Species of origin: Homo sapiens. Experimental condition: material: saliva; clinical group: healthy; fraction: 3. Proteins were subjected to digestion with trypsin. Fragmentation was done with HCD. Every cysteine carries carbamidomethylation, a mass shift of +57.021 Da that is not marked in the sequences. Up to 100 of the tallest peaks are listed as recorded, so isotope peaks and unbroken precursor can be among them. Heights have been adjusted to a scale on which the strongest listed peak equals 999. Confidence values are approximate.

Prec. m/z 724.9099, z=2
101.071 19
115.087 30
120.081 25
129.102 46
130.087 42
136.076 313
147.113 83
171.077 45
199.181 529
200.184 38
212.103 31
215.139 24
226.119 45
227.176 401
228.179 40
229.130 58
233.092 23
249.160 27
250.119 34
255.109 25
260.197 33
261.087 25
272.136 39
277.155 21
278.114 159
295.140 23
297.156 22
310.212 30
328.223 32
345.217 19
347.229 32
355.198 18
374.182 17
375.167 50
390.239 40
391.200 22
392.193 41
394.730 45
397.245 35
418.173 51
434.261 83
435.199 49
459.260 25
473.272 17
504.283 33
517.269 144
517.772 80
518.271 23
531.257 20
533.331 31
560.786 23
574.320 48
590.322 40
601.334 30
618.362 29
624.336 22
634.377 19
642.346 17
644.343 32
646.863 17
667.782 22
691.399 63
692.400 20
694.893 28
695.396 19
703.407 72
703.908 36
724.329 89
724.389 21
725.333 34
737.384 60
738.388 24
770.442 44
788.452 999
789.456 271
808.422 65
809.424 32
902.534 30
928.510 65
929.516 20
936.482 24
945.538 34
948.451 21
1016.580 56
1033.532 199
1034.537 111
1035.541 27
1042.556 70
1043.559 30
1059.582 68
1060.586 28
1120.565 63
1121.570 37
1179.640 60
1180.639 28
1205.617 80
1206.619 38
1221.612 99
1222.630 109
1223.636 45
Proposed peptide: LLYNR(cit)PGTVSSLK
Probability: 99%
Other possibilities: none in contention
Elemental formula: C65H109N17O20
Error: +1.2 ppm
From protein: Protein DEK (DEK, P35659)
Organism: Homo sapiens
Neutral mass: 1447.805 Da
Fragment assignments:
ion	m/z
y1-H2O	129.10
y1-NH3	130.09
Y immonium	136.08
y1	147.11
a2	199.18
a2 13C	200.18
b2	227.18
b2 13C	228.18
int(LY-CO)	249.16
int(YN-CO)	250.12
y2	260.20
int(NR(cit))	272.14
int(LY)	277.16
int(YN)	278.11
y3	347.23
int(PGTV)	355.20
b3	390.24
int(LYN)	391.20
y8(2+)	394.73
y4	434.26
int(YNR(cit))	435.20
y9(2+)	473.27
b4	504.28
y5	533.33
y6	634.38
b5-NH3	644.34
y7	691.40
y7 13C	692.40
y8-H2O	770.44
y8	788.45
y8 13C	789.46
y9-NH3	928.51
y9-NH3 13C	929.52
y9	945.54
y10-NH3	1042.56
y10-NH3 13C	1043.56
y10	1059.58
y10 13C	1060.59
y11-NH3	1205.62
y11-NH3 13C	1206.62